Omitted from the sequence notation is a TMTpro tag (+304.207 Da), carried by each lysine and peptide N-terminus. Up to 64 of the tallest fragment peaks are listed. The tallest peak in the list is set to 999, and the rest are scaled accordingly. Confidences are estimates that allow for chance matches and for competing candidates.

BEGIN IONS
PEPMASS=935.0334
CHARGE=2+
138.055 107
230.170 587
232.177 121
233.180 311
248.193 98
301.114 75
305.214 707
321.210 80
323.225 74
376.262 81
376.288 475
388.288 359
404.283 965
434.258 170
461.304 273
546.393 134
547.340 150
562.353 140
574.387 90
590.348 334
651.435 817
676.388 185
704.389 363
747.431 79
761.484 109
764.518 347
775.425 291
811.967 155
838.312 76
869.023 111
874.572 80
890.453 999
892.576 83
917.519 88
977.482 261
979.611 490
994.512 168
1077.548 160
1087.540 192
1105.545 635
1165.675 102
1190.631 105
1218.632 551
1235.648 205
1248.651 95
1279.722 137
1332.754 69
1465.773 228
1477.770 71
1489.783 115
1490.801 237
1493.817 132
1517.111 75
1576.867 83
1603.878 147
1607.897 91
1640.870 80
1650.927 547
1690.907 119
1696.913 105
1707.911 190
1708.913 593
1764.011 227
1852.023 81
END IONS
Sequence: VGENADSQIKLS, firm
Formula: C68[13C]14H139N17[15N]4O27
Monoisotopic mass: 1868.0500 Da
Mass error: +1.2 ppm
Cleavages seen: 11 of 11
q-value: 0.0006
Cleavage: one end was not made by the enzyme
Residues whose order the peaks leave open: none
Ion assignments:
GEN internal	301.114
intact tag	305.214
a1	376.288
b1	404.283
b2	461.304
IK internal	546.393
a3	562.353
b3	590.348
y3	651.435
b4	704.389
a5	747.431
SQIK internal	761.484
y4	764.518
b5	775.425
y5-H2O	874.572
b6	890.453
y5	892.576
b7	977.482
y6	979.611
a8	1077.548
b8-H2O	1087.540
b8	1105.545
y8	1165.675
a9	1190.631
b9	1218.632
y9	1279.722
y11	1465.773
b10	1650.927
b11	1764.011

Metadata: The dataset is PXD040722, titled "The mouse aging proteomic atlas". The sample was taken from Mus musculus. Sample details: strain: C57BL/6J; genotype: wild type; mixed in run: ages 6, 15, 24 and 30 months. The enzyme used for digestion was trypsin. Instrument used: Orbitrap Fusion Lumos.